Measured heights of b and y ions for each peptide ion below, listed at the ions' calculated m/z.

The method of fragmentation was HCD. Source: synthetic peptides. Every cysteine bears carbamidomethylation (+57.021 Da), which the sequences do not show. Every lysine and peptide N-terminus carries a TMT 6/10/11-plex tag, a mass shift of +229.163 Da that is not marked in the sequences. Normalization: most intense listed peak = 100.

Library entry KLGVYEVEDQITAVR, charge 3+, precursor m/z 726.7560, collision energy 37
[
175.119/38 "y1";
274.187/4 "y2";
294.218/15 "b1^2+";
345.224/7 "y3";
350.760/12 "b2^2+";
379.270/51 "b3^2+";
428.805/45 "b4^2+";
446.272/16 "y4";
510.336/39 "b5^2+";
559.356/11 "y5";
574.858/100 "b6^2+";
587.428/7 "b1";
624.392/34 "b7^2+";
687.415/52 "y6";
688.913/28 "b8^2+";
700.512/4 "b2";
746.427/57 "b9^2+";
757.534/8 "b3";
802.442/27 "y7";
810.456/35 "b10^2+";
856.602/9 "b4";
866.998/5 "b11^2+";
917.522/2 "b12^2+";
931.484/31 "y8";
953.040/1 "b13^2+";
1002.575/6 "b14^2+";
1019.665/3 "b5";
1030.553/22 "y9";
1148.708/6 "b6";
1159.595/14 "y10";
1247.776/2 "b7";
1322.659/17 "y11";
1421.727/2 "y12";
1478.749/7 "y13";
1491.846/2 "b9";
1591.833/5 "y14"
]

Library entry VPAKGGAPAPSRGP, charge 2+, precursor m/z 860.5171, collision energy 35
[
173.092/1 "y2";
329.239/75 "b1";
426.291/2 "b2";
497.328/3 "b3";
513.278/7 "y5";
520.337/2 "b7^2+";
584.315/1 "y6";
604.382/7 "b9^2+";
612.357/2 "y11^2+";
647.875/3 "y12^2+";
681.368/11 "y7";
696.401/100 "y13^2+";
752.405/2 "y8";
774.475/15 "b12^2+";
802.985/4 "b13^2+";
809.426/3 "y9";
854.586/5 "b4";
866.448/11 "y10";
911.608/1 "b5";
968.629/2 "b6";
1039.666/6 "b7";
1207.756/5 "b9";
1223.706/3 "y11";
1294.743/4 "y12";
1391.796/69 "y13"
]

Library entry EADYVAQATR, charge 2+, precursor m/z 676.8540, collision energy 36
[
175.119/45 "y1";
276.167/7 "y2";
347.204/6 "y3";
359.213/36 "b1";
430.250/13 "b2";
462.233/1 "y8^2+";
475.262/5 "y4";
545.277/92 "b3";
546.299/16 "y5";
645.368/11 "y6";
708.340/63 "b4";
807.409/60 "b5";
808.431/100 "y7";
878.446/46 "b6";
923.458/16 "y8";
994.495/41 "y9";
1006.504/25 "b7";
1077.541/14 "b8";
1178.589/12 "b9"
]

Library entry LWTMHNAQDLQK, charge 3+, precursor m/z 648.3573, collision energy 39
[
343.254/39 "b1";
376.276/83 "y1";
449.744/43 "b5^2+";
504.334/63 "y2";
506.765/60 "b6^2+";
529.334/32 "b2";
542.284/27 "b7^2+";
591.825/2 "y8^2+";
606.313/5 "b8^2+";
617.418/51 "y3";
630.381/100 "b3";
663.827/9 "b9^2+";
732.445/42 "y4";
761.422/96 "b4";
860.504/17 "y5";
898.481/10 "b5";
931.541/15 "y6";
1012.524/5 "b6";
1045.584/7 "y7";
1083.561/1 "b7";
1182.643/1 "y8"
]

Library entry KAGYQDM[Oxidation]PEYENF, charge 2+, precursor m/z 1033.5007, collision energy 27
[
166.086/5 "y1";
280.129/17 "y2";
409.172/4 "y3";
561.321/86 "b6^2+";
572.235/9 "y4";
587.428/22 "b1";
634.839/52 "b7^2+";
658.465/10 "b2";
683.365/5 "b8^2+";
747.887/94 "b9^2+";
798.330/49 "y6";
829.418/68 "b10^2+";
878.550/9 "b4";
893.940/100 "b11^2+";
945.366/14 "y7";
950.961/58 "b12^2+";
1006.609/13 "b5";
1121.635/56 "b6";
1268.671/26 "b7";
1494.766/4 "b9"
]

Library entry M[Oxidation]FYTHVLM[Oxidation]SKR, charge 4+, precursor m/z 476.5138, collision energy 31
[
175.119/13 "y1";
266.692/4 "y2^2+";
310.208/3 "y3^2+";
372.557/59 "y7^3+";
377.206/23 "b1";
383.726/5 "y4^2+";
440.268/77 "y5^2+";
463.226/24 "b5^2+";
489.802/100 "y6^2+";
509.617/2 "y10^3+";
512.760/9 "b6^2+";
524.274/53 "b2";
558.331/73 "y7^2+";
576.979/3 "b10^3+";
608.855/34 "y8^2+";
687.337/21 "b3";
690.387/3 "y9^2+";
763.921/3 "y10^2+";
788.385/29 "b4";
879.528/1 "y5";
925.444/1 "b5"
]

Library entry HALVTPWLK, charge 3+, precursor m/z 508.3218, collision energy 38
[
184.118/2 "b1^2+";
219.637/8 "b2^2+";
276.179/18 "b3^2+";
325.713/6 "b4^2+";
338.223/2 "y3^2+";
367.229/44 "b1";
376.276/73 "y1";
386.750/19 "y4^2+";
424.763/5 "b6^2+";
437.273/5 "y5^2+";
438.266/80 "b2";
489.360/100 "y2";
551.350/79 "b3";
650.419/34 "b4";
675.439/42 "y3";
751.466/11 "b5";
772.492/36 "y4";
873.540/3 "y5"
]

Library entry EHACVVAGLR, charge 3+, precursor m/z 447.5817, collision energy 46
[
175.119/39 "y1";
248.639/66 "b2^2+";
284.158/9 "b3^2+";
288.203/3 "y2";
345.224/10 "y3";
359.213/100 "b1";
364.173/7 "b4^2+";
416.262/29 "y4";
496.272/88 "b2";
515.330/24 "y5";
567.309/27 "b3";
614.398/8 "y6";
727.339/3 "b4";
774.429/3 "y7";
845.466/1 "y8"
]

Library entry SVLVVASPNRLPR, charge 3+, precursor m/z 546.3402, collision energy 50
[
175.119/26 "y1";
271.182/2 "y4^2+";
272.172/19 "y2";
317.202/44 "b1";
376.730/3 "y6^2+";
385.256/10 "y3";
416.271/87 "b2";
420.246/2 "y7^2+";
505.299/1 "y9^2+";
529.355/100 "b3";
541.357/1 "y4";
611.375/3 "y11^2+";
628.423/44 "b4";
727.492/6 "b5";
752.453/2 "y6";
798.529/2 "b6";
910.522/2 "y8"
]

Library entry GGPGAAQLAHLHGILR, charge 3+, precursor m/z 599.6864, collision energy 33
[
175.119/22 "y1";
287.192/1 "b1";
288.203/6 "y2";
298.187/5 "y5^2+";
344.213/5 "b2";
354.729/6 "y6^2+";
401.287/2 "y3";
423.259/38 "y7^2+";
458.309/33 "y4";
458.777/15 "y8^2+";
498.287/16 "b4";
515.319/7 "y9^2+";
545.304/51 "b10^2+";
569.324/71 "b5";
579.349/3 "y10^2+";
595.367/100 "y5";
601.846/21 "b11^2+";
614.867/3 "y11^2+";
640.362/40 "b6";
670.375/6 "b12^2+";
698.886/9 "b13^2+";
708.452/55 "y6";
727.423/3 "y14^2+";
755.428/10 "b14^2+";
755.934/6 "y15^2+";
768.420/69 "b7";
811.970/7 "b15^2+";
845.510/58 "y7";
881.504/21 "b8";
916.548/41 "y8";
952.541/53 "b9";
1029.632/17 "y9";
1089.600/3 "b10";
1157.690/4 "y10";
1228.727/2 "y11"
]

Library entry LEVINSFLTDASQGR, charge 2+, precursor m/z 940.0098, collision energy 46
[
175.119/22 "y1";
232.140/8 "y2";
343.254/39 "b1";
360.199/6 "y3";
447.231/7 "y4";
472.297/100 "b2";
518.268/64 "y5";
571.365/42 "b3";
633.295/5 "y6";
684.449/19 "b4";
734.343/3 "y7";
798.492/14 "b5";
847.427/2 "y8";
885.524/10 "b6";
994.495/2 "y9";
1032.593/2 "b7";
1081.527/2 "y10";
1195.570/2 "y11";
1308.654/2 "y12";
1407.723/1 "y13"
]

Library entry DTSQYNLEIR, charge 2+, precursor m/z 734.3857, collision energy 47
[
175.119/100 "y1";
288.203/70 "y2";
345.197/45 "b1";
417.246/5 "y3";
446.245/18 "b2";
530.330/3 "y4";
533.277/23 "b3";
644.373/2 "y5";
661.335/37 "b4";
807.436/2 "y6";
824.399/11 "b5";
938.442/11 "b6";
1022.527/1 "y8";
1123.574/3 "y9"
]

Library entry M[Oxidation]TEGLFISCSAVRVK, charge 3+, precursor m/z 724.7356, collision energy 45
[
316.226/3 "y3^2+";
365.760/3 "y4^2+";
376.276/100 "y1";
377.206/6 "b1";
401.279/9 "y5^2+";
444.795/9 "y6^2+";
475.344/58 "y2";
524.810/9 "y7^2+";
568.326/9 "y8^2+";
607.296/6 "b3";
624.868/9 "y9^2+";
631.445/9 "y3";
664.317/18 "b4";
698.403/18 "y10^2+";
730.514/6 "y4";
754.945/6 "y11^2+";
777.401/24 "b5";
783.455/12 "y12^2+";
801.551/9 "y5";
847.977/27 "y13^2+";
888.583/15 "y6";
898.501/9 "y14^2+";
924.470/15 "b6";
1048.614/24 "y7";
1135.646/91 "y8";
1248.730/39 "y9";
1395.798/33 "y10";
1508.882/3 "y11";
1565.903/9 "y12";
1795.994/9 "y14"
]